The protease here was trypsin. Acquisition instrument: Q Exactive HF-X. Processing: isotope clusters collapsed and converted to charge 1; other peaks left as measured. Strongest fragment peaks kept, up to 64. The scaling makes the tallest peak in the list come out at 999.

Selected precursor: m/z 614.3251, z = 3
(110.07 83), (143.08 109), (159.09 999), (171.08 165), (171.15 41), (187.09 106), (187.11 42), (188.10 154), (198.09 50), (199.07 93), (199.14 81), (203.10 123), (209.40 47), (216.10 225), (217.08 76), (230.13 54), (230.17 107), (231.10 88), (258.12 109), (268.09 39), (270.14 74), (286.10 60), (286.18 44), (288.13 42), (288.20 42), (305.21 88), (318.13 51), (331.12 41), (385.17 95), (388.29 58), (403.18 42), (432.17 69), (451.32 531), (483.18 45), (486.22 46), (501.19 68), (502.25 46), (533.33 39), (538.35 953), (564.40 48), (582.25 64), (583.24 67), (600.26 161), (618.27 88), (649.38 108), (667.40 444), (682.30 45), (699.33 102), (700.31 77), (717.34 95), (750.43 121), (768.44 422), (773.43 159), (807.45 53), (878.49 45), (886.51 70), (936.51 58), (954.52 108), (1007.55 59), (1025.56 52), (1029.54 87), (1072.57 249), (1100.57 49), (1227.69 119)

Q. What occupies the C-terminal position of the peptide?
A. Residue: lysine (K).

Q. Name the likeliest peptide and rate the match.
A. NTDTSVVVAWTESK(+304.21) (very strong, 99%)

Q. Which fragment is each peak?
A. {"159.09": "Imm-W", "171.15": "internal-VV-CO", "187.11": "internal-SV", "188.10": "a2", "198.09": "b2-H2O", "199.07": "b2-NH3", "199.14": "internal-VV", "203.10": "internal-TE-CO", "216.10": "b2", "217.08": "internal-TD", "230.13": "internal-AW-CO", "231.10": "internal-TE", "258.12": "internal-AW", "286.18": "internal-SVV", "288.13": "internal-WT", "305.21": "cleaved tag", "318.13": "internal-TDT", "331.12": "b3", "403.18": "internal-DTSV", "432.17": "b4", "451.32": "y1", "501.19": "b5-H2O", "538.35": "y2", "600.26": "b6-H2O", "618.27": "b6", "649.38": "y3-H2O", "667.40": "y3", "699.33": "b7-H2O", "700.31": "b7-NH3", "717.34": "b7", "750.43": "y4-H2O", "768.44": "y4", "936.51": "y5-H2O", "954.52": "y5", "1007.55": "y6-H2O", "1025.56": "y6"}

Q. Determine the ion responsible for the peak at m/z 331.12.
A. m/z 331.12: b3, the first 3 residues (NTD), charge 1+.

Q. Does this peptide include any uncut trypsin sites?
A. Missed cleavages: none.